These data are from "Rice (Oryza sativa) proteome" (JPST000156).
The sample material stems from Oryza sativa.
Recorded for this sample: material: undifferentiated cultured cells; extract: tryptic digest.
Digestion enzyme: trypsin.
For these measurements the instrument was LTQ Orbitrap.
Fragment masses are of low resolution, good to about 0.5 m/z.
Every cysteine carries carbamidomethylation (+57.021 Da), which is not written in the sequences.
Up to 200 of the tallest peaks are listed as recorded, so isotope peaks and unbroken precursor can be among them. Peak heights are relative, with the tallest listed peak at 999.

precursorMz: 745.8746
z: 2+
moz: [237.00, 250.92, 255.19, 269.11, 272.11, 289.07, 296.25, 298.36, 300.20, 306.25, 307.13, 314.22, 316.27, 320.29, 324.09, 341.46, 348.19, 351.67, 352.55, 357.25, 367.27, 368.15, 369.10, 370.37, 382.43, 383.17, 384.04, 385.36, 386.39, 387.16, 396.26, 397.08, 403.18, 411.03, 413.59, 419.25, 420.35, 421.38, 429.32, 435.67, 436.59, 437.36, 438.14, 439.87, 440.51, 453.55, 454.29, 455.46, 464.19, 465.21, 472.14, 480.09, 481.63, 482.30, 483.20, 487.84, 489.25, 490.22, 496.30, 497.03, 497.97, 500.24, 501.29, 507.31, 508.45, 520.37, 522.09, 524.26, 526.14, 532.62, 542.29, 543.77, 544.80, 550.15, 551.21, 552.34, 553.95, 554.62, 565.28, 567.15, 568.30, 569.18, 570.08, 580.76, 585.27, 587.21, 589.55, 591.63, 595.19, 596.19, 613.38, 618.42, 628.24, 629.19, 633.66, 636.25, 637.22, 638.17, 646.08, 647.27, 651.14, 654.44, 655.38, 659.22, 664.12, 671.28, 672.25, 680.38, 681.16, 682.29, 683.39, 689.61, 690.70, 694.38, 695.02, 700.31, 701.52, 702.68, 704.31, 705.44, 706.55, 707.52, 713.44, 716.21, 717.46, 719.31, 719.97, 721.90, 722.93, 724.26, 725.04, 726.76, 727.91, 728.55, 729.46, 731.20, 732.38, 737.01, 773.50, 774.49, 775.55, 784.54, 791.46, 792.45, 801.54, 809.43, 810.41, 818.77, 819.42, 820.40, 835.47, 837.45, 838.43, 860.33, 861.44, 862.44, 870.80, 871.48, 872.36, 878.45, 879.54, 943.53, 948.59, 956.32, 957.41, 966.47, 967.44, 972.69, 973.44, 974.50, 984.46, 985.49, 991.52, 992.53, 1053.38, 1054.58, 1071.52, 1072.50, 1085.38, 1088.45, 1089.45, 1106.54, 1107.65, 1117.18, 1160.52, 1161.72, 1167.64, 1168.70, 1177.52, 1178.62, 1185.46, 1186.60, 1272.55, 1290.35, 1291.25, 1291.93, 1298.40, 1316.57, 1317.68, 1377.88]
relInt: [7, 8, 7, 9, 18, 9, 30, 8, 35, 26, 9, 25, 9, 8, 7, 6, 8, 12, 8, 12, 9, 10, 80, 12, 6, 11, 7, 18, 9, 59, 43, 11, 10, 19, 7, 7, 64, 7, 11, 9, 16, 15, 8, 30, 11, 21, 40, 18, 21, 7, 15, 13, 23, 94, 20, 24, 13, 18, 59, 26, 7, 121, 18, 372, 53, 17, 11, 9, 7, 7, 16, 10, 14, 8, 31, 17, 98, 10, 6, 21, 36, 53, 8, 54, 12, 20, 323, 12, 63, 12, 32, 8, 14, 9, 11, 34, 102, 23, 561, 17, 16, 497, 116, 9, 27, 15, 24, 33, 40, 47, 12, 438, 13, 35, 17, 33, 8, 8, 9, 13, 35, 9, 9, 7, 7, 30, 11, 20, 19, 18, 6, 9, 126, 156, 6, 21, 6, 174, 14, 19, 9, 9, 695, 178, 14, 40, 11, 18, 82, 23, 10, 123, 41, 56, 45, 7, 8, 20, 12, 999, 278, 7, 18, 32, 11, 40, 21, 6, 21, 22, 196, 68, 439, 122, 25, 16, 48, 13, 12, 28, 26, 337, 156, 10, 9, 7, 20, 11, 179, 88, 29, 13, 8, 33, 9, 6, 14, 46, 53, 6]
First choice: ISLADLSHFSNMR 0.99
Modifications: none
Error: -0.1 ppm
Assignments:
296.25 → b_3-H2O
306.25 → y_2
314.22 → b_3
396.26 → y_6++
420.35 → y_3
421.38 → y_3 M+1
439.87 → y_7++
482.30 → b_5-H2O
483.20 → b_5-H2O M+1
496.30 → y_8++
500.24 → b_5
501.29 → b_5 M+1
507.31 → y_4
508.45 → y_4 M+1
553.95 → y_9++
589.55 → y_10++
613.38 → b_6
636.25 → y_5-H2O
646.08 → y_11++
654.44 → y_5
655.38 → y_5 M+1
689.61 → y_12++
737.01 → parent-H2O++
791.46 → y_6
792.45 → y_6 M+1
819.42 → b_8-H2O
820.40 → b_8-H2O M+1
837.45 → b_8
838.43 → b_8 M+1
860.33 → y_7-H2O
878.45 → y_7
879.54 → y_7 M+1
966.47 → b_9-H2O
967.44 → b_9-H2O M+1
973.44 → y_8-H2O
974.50 → y_8-NH3
984.46 → b_9
985.49 → b_9 M+1
991.52 → y_8
992.53 → y_8 M+1
1071.52 → b_10
1072.50 → b_10 M+1
1088.45 → y_9-H2O
1106.54 → y_9
1107.65 → y_9 M+1
1167.64 → b_11-H2O
1168.70 → b_11-H2O M+1
1177.52 → y_10
1178.62 → y_10 M+1
1316.57 → b_12